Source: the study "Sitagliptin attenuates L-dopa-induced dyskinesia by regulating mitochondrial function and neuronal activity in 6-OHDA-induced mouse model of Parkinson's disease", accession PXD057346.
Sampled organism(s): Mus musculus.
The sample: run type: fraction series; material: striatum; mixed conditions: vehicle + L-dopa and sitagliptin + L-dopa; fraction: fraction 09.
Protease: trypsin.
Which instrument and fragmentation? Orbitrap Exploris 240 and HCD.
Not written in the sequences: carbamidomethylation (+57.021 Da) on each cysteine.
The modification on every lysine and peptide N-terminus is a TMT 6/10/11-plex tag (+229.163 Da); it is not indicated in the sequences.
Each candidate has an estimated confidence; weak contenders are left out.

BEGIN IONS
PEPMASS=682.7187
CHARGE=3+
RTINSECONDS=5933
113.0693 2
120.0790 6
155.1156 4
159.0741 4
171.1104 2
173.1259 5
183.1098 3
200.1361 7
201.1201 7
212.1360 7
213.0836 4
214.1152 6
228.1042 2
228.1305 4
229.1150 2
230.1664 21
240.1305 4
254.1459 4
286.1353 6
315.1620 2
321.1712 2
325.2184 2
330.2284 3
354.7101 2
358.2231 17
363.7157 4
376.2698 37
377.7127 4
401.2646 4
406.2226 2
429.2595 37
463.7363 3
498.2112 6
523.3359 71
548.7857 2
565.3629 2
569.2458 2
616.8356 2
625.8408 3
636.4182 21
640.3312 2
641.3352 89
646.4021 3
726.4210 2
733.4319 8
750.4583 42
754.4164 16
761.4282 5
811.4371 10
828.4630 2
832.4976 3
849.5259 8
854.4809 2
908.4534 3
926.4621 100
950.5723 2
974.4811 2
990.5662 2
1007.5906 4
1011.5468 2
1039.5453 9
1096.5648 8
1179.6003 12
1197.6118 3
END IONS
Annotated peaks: 120.0790 [imm. F], 159.0741 [int(GT)], 171.1104 [int(IG)], 173.1259 [int(TV-28)], 183.1098 [int(TV-18)], 200.1361 [int(NL-28)], 201.1201 [int(TV)], 213.0836 [int(PD)], 214.1152 [int(VN)], 228.1305 [int(NL)], 229.1150 [int(DI)], 230.1664 [whole tag], 286.1353 [int(DIG)], 315.1620 [int(TVN)], 330.2284 [a1], 358.2231 [b1], 376.2698 [y1], 401.2646 [a2], 429.2595 [b2], 498.2112 [int(PDIGD)], 523.3359 [y2], 636.4182 [y3], 641.3352 [b4], 726.4210 [a5], 733.4319 [y4-17], 750.4583 [y4], 754.4164 [b5], 811.4371 [b6], 832.4976 [y5-17], 849.5259 [y5], 908.4534 [b7-18], 926.4621 [b7], 950.5723 [y6], 990.5662 [y7-17], 1007.5906 [y7], 1011.5468 [a8], 1039.5453 [b8], 1096.5648 [b9], 1179.6003 [b10-18], 1197.6118 [b10]
Possible sequences:
1. QAPDIGDLGTVNLFK: near certain, 99%
Share of listed intensity explained: 90%
Protein match: Mediator of RNA polymerase II transcription subunit 17 (Med17, Q8VCD5)
Taxon: Mus musculus
Measured neutral mass: 2045.134 Da